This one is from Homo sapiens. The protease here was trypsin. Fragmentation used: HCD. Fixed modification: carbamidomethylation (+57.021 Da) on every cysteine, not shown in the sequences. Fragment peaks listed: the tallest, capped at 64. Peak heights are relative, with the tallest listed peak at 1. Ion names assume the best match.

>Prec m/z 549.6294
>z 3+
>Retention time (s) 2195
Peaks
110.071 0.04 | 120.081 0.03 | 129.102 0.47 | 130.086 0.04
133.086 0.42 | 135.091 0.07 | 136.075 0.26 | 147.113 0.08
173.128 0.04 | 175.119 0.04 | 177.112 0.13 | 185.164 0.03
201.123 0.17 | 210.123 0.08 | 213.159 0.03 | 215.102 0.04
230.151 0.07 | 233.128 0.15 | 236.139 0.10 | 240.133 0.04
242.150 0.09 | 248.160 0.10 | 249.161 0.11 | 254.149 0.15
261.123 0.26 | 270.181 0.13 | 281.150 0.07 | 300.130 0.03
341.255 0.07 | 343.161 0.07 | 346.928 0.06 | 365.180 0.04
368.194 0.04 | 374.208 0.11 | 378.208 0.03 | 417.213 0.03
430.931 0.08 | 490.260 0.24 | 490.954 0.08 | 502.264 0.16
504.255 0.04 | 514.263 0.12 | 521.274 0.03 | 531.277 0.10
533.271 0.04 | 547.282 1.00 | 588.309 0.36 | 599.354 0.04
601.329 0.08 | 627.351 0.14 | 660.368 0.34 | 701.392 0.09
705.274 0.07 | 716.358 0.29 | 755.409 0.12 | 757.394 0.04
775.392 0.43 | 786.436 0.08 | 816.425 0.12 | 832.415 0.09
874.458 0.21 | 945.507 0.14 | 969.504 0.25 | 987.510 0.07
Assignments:
147.113  y1
248.160  y2
490.260  y5
547.282  y6
660.368  y7
775.392  y8
874.458  y9
987.510  b8
129.102  y1-H2O
130.086  y1-NH3
230.151  y2-H2O
254.149  b2-H2O
514.263  b4-H2O
627.351  b5-H2O
755.409  b6-H2O
378.208  b6-H2O(2+)
969.504  b8-H2O
215.102  int. VD
233.128  int. PY-CO
242.150  int. IQ
261.123  int. PY
300.130  int. GGGQ
343.161  int. QVD
374.208  int. PYI
502.264  int. PYIQ
601.329  int. PYIQV
716.358  int. PYIQVD
136.075  Y immonium
Best hit: [Acetyl]-TKPYIQVDIGGGQTK (secure, 99%)
Modified residues: acetylation on the N-terminus; Elemental formula: C73H119N19O24; Mass error: -0.7 ppm; Explained intensity: 63%; Backbone bonds with an ion: 7 of 14; Protein: Endoplasmic reticulum chaperone BiP (HSPA5, P11021); Location: 124-138; Protein's organism: Homo sapiens; Order taken from the database: T1-Q6, G11-Q13